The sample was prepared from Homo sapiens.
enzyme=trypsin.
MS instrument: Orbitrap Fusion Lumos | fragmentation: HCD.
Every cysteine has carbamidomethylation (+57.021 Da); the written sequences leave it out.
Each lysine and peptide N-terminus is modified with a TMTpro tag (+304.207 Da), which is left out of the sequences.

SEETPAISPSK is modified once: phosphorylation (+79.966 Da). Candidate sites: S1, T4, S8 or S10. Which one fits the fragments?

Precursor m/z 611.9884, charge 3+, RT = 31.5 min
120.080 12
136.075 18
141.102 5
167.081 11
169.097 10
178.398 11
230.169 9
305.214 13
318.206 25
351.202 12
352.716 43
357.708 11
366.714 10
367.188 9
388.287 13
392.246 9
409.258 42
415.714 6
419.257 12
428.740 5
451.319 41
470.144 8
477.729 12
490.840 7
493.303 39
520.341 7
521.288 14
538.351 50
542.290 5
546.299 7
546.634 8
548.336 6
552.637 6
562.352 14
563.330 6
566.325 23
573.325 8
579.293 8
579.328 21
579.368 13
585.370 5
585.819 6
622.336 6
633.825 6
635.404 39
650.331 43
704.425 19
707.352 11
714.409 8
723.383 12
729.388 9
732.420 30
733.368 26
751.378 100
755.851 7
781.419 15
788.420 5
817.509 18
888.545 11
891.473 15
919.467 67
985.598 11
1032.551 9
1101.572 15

Fits S8, not S10: y3(2+) at 318.206, y2 at 538.351 and y3 at 635.404. Evidence: b4 at 751.378, b6 at 919.467 and b7 at 1032.551. Fits S8. Does not fit T4. For b3 at 650.331, b4 at 751.378 and b6 at 919.467, S8 gives a match and placement on S1 gives none. It is on S8, making the peptide SEETPAIS[Phospho]PSK.

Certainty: 0.99
Fragment ions:
* 451.319 = y1
* 538.351 = y2
* 635.404 = y3
* 318.206 = y3(2+)
* 542.290 = y7(2+)
* 392.246 = b1
* 521.288 = b2
* 650.331 = b3
* 751.378 = b4
* 919.467 = b6
* 1032.551 = b7
* 520.341 = y2-18
* 704.425 = y4-98
* 352.716 = y4-98(2+)
* 817.509 = y5-98
* 409.258 = y5-98(2+)
* 888.545 = y6-98
* 985.598 = y7-98
* 733.368 = b4-18
* 1101.572 = b8-98
* 622.336 = a3
* 723.383 = a4
* 891.473 = a6
* 579.328 = parent-98(3+)
* 141.102 = int PA-28
* 169.097 = int PA
* 305.214 = intact tag